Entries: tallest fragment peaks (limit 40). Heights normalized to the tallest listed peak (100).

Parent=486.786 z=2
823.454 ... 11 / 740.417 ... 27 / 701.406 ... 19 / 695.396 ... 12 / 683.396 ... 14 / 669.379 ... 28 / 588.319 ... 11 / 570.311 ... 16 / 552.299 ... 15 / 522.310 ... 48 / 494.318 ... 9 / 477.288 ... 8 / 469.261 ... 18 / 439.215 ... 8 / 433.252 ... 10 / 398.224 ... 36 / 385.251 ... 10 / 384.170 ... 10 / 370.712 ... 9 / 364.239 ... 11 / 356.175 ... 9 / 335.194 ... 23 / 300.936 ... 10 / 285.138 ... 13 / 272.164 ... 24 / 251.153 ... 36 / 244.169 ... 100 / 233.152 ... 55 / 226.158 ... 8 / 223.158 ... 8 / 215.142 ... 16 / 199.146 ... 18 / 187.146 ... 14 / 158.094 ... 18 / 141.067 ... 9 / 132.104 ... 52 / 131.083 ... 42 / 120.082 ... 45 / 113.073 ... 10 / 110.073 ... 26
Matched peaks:
mz,ion
110.073,imm(H)
120.082,imm(F)
131.083,a1
132.104,y1
215.142,y2-18
223.158,int. LH-28
233.152,y2
244.169,a2
251.153,int. LH
272.164,b2
285.138,int. HF
335.194,b5^2
356.175,int. HFA
364.239,int. LLH
370.712,b6^2
385.251,b3
398.224,int. LHF
433.252,y4-18
469.261,int. LHFA
494.318,a4
522.310,b4
570.311,y5-18
588.319,y5
669.379,b5
683.396,y6-18
701.406,y6
740.417,b6
823.454,b7-18
Sequence: [Carbamidomethyl]-TLLHFATL
Assignment confidence: 0.70
Runners-up: nothing close

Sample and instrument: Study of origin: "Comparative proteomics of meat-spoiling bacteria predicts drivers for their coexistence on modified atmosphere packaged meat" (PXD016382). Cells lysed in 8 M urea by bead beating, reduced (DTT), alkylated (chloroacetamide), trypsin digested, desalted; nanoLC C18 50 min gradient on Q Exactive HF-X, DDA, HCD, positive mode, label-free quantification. Sample conditions: material: bacterial cells; medium: meat simulation medium; time: exponential growth phase. Proteolytic enzyme: trypsin. Instrument used: Q Exactive HF-X. Fragmentation used: HCD.